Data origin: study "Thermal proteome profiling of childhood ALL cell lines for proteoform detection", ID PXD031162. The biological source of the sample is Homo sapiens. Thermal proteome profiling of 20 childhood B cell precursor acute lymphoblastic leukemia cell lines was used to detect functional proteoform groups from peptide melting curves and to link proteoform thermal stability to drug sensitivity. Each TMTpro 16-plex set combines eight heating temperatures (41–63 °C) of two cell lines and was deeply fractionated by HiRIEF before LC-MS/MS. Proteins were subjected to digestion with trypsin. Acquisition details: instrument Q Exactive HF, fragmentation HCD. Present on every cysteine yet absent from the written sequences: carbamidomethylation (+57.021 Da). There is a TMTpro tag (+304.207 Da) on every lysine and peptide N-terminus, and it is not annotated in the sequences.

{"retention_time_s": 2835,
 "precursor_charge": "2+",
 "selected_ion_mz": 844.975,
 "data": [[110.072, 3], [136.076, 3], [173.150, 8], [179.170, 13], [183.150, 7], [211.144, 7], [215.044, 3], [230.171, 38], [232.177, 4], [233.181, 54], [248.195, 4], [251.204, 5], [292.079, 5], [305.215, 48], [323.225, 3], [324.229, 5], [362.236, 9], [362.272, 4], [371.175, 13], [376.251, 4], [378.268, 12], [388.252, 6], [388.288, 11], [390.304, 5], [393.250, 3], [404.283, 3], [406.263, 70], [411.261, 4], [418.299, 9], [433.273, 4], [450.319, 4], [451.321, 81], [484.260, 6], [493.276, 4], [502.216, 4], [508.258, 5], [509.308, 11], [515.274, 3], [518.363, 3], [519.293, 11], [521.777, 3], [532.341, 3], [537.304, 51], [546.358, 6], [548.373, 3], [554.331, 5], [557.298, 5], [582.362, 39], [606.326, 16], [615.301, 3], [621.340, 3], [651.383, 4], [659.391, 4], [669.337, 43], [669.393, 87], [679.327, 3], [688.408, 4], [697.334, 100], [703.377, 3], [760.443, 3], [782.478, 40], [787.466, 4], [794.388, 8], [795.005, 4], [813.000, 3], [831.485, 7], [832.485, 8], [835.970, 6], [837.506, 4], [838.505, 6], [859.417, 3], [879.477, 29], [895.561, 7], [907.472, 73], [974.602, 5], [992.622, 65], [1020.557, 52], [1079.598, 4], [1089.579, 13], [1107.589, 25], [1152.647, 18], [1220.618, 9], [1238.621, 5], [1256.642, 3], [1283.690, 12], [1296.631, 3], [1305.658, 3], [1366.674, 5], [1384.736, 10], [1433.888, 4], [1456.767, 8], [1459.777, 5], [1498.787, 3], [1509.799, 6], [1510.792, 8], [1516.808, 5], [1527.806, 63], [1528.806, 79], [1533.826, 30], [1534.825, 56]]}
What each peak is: y1+ 451.321, y2+ 582.362, y3+ 669.393, y4+ 782.478, y5+ 895.561, y6+ 992.622, y7+ 1152.647, y8+ 1283.690, b1+ 406.263, b2+ 537.304, b3+ 697.334, b4+ 794.388, b5+ 907.472, b6+ 1020.557, b7+ 1107.589, b8+ 1238.621, y3-H2O+ 651.383, y6-H2O+ 974.602, b2-H2O+ 519.293, b3-H2O+ 679.327, b7-H2O+ 1089.579, b8-H2O+ 1220.618, a1+ 378.268, a2+ 509.308, a3+ 669.337, a5+ 879.477, a7+ 1079.598, parent-H2O++ 835.970, PL-CO internal 183.150, PL internal 211.144, MC internal 292.079, PLL internal 324.229, CPL internal 371.175, PLLS internal 411.261, CPLL internal 484.260, MCPL internal 502.216, intact tag 305.215
Best hit: TMCPLLSMK
ID confidence: very high, 99%
Modifications: only the fixed ones
Share of listed intensity explained: 62%
Bond coverage: 8 of 8
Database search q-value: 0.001
Species: Homo sapiens
Neutral mass: 1687.935 Da
Order not shown by the fragments: none